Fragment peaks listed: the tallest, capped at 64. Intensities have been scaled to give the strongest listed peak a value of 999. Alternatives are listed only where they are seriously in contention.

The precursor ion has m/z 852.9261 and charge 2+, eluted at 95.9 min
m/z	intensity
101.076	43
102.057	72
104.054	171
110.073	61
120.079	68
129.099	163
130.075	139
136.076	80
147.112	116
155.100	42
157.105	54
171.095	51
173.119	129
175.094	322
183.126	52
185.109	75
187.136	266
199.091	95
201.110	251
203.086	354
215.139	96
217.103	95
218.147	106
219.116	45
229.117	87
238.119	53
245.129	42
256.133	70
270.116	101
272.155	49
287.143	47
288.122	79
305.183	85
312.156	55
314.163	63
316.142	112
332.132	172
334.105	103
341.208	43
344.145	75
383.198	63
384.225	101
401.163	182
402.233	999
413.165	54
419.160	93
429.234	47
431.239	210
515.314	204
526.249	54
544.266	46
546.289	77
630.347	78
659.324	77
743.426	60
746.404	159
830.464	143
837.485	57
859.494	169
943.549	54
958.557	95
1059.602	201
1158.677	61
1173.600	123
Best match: MAESIDDLSLDIPSAK
Estimated probability: 90%
Formula: C72H121N17O28S | Monoisotopic mass: 1703.8288 Da | Error: +5.2 ppm | Bonds covered: 13 of 15 | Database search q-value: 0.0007 | From protein: MI domain-containing protein (KY290_020160, A0ABQ7VIY4) | Precursor neutral mass: 1703.838 Da
Fragment matches:
immonium E: 102.057
immonium M: 104.054
y1: 147.112
b2: 203.086
y2: 218.147
y3: 305.183
b3: 332.132
internal IDD: 344.145
y4-H2O: 384.225
y4: 402.233
b4: 419.160
internal DLSL: 429.234
y5: 515.314
y6: 630.347
y7: 743.426
y8: 830.464
y9: 943.549
y11: 1173.600

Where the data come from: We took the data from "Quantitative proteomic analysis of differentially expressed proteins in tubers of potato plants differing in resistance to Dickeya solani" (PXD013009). The sample under study is from Solanum tuberosum. Conditions of this sample: material: tuber tissue. The digestion used trypsin. Measured on Q Exactive.